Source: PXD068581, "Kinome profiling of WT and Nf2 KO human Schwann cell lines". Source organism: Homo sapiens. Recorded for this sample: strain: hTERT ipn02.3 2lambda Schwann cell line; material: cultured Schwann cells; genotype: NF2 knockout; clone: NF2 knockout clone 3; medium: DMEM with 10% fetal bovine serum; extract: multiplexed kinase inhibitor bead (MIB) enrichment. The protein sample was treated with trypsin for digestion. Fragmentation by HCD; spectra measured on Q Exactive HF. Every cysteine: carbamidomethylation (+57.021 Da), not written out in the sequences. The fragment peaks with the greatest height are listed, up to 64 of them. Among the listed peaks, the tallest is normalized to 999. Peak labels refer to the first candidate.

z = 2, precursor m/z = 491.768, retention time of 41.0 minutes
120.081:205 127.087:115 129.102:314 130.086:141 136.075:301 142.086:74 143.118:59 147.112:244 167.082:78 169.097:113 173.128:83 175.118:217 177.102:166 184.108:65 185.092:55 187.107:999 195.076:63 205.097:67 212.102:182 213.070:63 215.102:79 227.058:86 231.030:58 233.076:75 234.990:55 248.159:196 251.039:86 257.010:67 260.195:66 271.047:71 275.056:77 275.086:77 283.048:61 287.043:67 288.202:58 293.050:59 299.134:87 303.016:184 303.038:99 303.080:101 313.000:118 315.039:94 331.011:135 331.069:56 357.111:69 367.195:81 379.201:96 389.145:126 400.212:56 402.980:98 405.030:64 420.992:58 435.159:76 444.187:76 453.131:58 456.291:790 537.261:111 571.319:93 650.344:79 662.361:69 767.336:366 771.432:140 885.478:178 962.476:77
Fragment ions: 175.12 is y1 +R; 288.20 is y2 +L; 456.29 is y4 +PA; 571.32 is y5 +D; 771.43 is y7 +SI; 885.48 is y8 +N; 212.10 is b2 +PN; 299.13 is b3 +S; 195.08 is b2-17; 184.11 is a2
What it could be:
1) PNSIDPALR, confident, 99%
Mods: none | Backbone bonds with an ion: 7 of 8 | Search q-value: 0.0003 | Protein match: Transitional endoplasmic reticulum ATPase (VCP, P55072) | Position in protein: 350-358 | Protein's organism: Homo sapiens